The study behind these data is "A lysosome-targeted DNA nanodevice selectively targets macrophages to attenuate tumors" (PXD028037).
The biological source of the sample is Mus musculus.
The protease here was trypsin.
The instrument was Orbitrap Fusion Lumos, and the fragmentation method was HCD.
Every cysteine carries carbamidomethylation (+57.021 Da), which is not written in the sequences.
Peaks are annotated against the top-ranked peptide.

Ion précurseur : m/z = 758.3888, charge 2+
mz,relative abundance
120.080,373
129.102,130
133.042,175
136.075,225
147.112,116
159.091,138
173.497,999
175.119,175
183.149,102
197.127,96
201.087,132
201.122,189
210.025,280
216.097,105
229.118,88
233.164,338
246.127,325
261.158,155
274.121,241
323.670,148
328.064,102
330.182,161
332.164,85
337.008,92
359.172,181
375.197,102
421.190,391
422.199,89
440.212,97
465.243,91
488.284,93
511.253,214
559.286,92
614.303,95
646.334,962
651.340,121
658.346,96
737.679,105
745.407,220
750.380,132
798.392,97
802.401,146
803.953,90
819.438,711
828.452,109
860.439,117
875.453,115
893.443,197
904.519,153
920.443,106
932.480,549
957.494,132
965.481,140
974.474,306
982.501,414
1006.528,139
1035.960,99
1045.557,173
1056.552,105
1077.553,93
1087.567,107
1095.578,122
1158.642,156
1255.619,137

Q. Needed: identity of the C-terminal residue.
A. K, lysine.

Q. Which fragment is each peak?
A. 120.080 is Imm-F; 129.102 is y1-H2O; 133.042 is Imm-C(cam); 136.075 is Imm-Y; 147.112 is y1; 233.164 is a2; 261.158 is b2; 375.197 is y3; 421.190 is b3; 488.284 is y4; 559.286 is int PAYLN; 651.340 is y5; 802.401 is y7-NH3; 819.438 is y7; 965.481 is y8-NH3; 982.501 is y8; 1095.578 is y9; 1255.619 is b10

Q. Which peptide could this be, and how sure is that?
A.
  FICIYPAYLNNK | 99%

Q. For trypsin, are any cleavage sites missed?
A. No missed sites.

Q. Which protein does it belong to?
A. Signal recognition particle 19 kDa protein (Srp19, Q9D104), residues 15 to 26.